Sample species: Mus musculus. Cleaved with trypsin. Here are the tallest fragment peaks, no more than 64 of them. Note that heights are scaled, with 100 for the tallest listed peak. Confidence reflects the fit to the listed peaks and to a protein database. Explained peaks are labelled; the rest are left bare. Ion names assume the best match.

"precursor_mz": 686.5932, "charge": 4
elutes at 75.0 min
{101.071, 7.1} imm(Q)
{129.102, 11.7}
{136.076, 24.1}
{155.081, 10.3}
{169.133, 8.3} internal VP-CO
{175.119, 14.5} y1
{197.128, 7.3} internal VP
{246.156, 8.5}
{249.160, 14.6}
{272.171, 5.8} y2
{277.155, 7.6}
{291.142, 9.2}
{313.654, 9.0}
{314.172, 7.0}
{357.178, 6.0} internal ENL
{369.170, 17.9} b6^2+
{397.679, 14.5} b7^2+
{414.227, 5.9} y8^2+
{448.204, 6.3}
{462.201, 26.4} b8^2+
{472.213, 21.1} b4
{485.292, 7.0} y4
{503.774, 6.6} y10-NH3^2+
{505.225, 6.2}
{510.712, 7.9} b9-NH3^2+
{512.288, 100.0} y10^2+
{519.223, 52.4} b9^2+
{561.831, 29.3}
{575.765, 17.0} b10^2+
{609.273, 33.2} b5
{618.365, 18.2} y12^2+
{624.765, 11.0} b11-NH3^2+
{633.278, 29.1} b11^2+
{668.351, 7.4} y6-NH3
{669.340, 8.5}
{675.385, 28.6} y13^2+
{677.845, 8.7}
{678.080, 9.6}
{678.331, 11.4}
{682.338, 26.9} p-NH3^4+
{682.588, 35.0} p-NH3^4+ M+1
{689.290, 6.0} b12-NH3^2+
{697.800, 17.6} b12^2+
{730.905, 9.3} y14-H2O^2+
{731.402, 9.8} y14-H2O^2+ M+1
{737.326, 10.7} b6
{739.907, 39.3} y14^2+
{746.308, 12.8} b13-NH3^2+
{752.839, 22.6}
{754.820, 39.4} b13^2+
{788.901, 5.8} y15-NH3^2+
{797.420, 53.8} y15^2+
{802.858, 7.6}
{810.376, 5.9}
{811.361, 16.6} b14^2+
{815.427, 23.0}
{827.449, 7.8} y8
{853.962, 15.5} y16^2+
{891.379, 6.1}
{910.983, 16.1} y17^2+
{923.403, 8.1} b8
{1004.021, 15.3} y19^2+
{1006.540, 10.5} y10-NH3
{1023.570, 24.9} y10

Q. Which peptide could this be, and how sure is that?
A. AREDHQGENLDENLVPVAAAEGRPR (99%)

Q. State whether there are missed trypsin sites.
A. Yes, 1: after R2.

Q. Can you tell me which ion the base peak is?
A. Identity of m/z 512.288: y10^2+ - the last 10 residues (PVAAAEGRPR), charge 2+.

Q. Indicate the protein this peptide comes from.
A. E3 ubiquitin-protein ligase AMFR (Amfr, Q9R049), residues 390 to 414.